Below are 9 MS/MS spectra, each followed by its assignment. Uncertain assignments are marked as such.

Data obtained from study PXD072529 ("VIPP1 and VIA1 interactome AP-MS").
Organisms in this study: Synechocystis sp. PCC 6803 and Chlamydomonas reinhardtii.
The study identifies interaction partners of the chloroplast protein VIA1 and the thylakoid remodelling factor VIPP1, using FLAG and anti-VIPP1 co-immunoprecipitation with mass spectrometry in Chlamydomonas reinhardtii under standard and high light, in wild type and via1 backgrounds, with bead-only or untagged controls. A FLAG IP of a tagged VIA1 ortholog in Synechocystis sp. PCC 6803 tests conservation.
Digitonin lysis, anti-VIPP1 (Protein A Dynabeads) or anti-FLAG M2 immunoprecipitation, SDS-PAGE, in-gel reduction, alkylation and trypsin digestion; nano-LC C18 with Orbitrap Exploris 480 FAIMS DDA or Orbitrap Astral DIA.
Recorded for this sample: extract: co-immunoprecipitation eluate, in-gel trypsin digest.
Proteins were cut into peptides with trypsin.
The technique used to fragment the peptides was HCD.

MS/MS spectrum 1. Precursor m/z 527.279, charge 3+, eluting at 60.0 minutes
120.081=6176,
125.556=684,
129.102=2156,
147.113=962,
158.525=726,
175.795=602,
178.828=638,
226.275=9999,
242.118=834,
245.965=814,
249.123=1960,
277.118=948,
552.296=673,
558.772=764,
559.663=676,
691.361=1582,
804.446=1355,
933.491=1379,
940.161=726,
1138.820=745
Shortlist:
1. FEELKELGTESAVK (prob. 90%)
Modifications: none; Share of listed intensity explained: 48%; Bonds covered: 5 of 13; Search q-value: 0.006; Organism: Chlamydomonas reinhardtii; Precursor neutral mass: 1578.815 Da
Fragment matches: y1 +K at 147.113 | y7 at 691.361 | y8 +L at 804.446 | y9 +E at 933.491 | b2 +FE at 277.118 | y1-H2O at 129.102 | a2 at 249.123 | immonium F at 120.081

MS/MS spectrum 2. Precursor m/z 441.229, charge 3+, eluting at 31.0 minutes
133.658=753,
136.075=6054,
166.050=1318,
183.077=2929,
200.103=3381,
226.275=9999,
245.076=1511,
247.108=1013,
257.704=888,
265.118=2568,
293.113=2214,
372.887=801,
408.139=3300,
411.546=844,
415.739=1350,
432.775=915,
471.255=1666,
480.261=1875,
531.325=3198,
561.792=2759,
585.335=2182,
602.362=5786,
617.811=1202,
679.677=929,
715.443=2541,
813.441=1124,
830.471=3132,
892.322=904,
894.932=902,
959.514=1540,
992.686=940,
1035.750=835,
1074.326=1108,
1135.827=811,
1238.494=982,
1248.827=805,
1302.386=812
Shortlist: unassigned
Precursor neutral mass: 1320.665 Da

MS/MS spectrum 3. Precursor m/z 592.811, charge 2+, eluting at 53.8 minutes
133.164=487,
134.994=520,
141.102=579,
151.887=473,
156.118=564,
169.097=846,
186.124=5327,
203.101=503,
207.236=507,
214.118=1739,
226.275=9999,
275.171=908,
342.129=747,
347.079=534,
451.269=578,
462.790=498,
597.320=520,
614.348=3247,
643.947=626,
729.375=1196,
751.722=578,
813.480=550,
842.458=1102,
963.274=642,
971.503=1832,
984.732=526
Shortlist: no confident match
Precursor neutral mass: 1183.607 Da

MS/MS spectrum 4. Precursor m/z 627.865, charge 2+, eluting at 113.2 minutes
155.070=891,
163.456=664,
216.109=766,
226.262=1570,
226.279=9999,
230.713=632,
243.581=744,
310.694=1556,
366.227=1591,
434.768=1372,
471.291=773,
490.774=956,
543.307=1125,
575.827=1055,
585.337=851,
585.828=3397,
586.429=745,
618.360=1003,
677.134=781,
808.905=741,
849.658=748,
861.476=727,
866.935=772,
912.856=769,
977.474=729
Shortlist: none found
Precursor neutral mass: 1253.715 Da

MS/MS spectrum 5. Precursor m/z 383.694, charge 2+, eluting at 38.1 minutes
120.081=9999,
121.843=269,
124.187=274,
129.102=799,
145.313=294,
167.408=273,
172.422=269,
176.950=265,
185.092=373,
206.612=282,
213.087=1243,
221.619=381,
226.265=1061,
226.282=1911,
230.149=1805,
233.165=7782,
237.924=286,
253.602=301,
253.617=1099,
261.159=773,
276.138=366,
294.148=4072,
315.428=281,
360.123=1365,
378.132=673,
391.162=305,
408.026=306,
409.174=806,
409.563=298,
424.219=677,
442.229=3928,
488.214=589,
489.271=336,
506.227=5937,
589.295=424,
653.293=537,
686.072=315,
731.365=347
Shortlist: not identified
Precursor neutral mass: 765.373 Da

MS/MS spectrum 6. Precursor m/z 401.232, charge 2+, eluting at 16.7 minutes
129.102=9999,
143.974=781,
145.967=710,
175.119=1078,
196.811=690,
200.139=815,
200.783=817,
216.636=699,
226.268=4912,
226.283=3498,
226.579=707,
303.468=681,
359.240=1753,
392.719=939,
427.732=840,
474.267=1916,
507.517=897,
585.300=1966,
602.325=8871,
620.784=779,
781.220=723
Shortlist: no peptide assigned
Precursor neutral mass: 800.449 Da

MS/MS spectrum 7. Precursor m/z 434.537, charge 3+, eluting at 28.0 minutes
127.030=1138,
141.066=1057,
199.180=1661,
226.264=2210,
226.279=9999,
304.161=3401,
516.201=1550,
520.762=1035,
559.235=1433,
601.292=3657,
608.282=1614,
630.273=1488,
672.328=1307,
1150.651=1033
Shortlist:
1. QSVADEEAPAER (prob. 55%)
Precursor neutral mass: 1300.589 Da
Fragment matches: y2 +ER at 304.161 | y6 at 672.328 | b6 at 630.273

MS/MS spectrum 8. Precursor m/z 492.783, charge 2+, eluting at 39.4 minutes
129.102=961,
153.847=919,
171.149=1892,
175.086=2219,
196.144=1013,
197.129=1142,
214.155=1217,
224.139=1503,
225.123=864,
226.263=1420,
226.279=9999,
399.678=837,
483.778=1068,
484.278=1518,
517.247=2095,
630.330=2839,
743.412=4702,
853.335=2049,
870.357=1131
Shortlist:
1. QLLLNNNR (prob. 90%)
Modifications: none; Share of listed intensity explained: 40%; Bonds covered: 3 of 7; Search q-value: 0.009; Organism: Chlamydomonas reinhardtii; Precursor neutral mass: 983.551 Da
Fragment matches: y4 at 517.247 | y5 +L at 630.330 | y6 +L at 743.412 | b2-H2O at 224.139 | b2-NH3 at 225.123 | a2 at 214.155 | precursor-H2O^2 at 483.778 | precursor-NH3^2 at 484.278

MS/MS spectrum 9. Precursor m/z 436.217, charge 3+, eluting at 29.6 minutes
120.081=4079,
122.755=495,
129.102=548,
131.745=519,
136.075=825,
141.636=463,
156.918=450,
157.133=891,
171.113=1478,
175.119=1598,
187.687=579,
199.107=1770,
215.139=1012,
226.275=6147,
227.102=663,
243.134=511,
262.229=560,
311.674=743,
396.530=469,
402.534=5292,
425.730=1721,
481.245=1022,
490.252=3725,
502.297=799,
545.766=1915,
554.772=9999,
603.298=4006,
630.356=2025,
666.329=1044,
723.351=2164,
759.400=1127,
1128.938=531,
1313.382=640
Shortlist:
1. TPEEVEQYRR (prob. 99%)
Modifications: none; Share of listed intensity explained: 58%; Bonds covered: 6 of 9; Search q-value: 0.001; Organism: Chlamydomonas reinhardtii; Precursor neutral mass: 1305.629 Da
Fragment matches: y1 +R at 175.119 | y4^2 +QYR at 311.674 | y6^2 +VE at 425.730 | y7^2 +E at 490.252 | y8^2 +E at 554.772 | y9^2 +P at 603.298 | y9^3 at 402.534 | b2 +TP at 199.107 | y7-H2O^2 at 481.245 | y8-H2O^2 at 545.766 | a2 at 171.113 | internal PE at 227.102 | immonium Y at 136.075